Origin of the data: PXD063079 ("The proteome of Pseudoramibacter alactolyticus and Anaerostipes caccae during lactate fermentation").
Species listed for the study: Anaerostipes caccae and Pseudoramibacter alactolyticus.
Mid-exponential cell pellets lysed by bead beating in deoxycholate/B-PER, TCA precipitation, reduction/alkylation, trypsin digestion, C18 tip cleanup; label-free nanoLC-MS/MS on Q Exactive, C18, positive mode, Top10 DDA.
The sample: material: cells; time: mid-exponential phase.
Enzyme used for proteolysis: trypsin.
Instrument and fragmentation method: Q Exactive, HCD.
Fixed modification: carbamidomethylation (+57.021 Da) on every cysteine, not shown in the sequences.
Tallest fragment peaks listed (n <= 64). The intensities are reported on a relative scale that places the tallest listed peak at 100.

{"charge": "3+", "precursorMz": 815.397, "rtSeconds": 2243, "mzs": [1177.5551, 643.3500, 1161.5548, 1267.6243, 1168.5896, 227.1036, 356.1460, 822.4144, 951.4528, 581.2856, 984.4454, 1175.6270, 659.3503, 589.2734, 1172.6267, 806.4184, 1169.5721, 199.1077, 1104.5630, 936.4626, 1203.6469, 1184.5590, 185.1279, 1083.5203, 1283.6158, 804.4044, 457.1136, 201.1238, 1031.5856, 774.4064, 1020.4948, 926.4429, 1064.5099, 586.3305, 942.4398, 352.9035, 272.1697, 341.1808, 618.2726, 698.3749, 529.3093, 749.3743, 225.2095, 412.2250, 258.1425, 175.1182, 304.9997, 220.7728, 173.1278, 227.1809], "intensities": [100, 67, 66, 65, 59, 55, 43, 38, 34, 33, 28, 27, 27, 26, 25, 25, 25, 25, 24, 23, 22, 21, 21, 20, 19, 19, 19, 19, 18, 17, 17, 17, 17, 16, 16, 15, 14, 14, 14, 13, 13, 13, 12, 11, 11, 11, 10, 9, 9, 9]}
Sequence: AIEM[+31.9898]QLHSLEVPEEYGGPGLSR (less likely)
Measured neutral mass: 2443.169 Da
Assigned peaks:
643.35  y_7
1161.55  y_11
356.15  internal-PEE
581.29  y_11(2+)
806.42  y_8
1184.56  b_10
185.13  b_2
1083.52  b_20-NH3(2+)
1283.62  b_11
1064.51  y_10
586.33  y_6
942.44  b_8
529.31  y_5
258.14  internal-GLS
175.12  y_1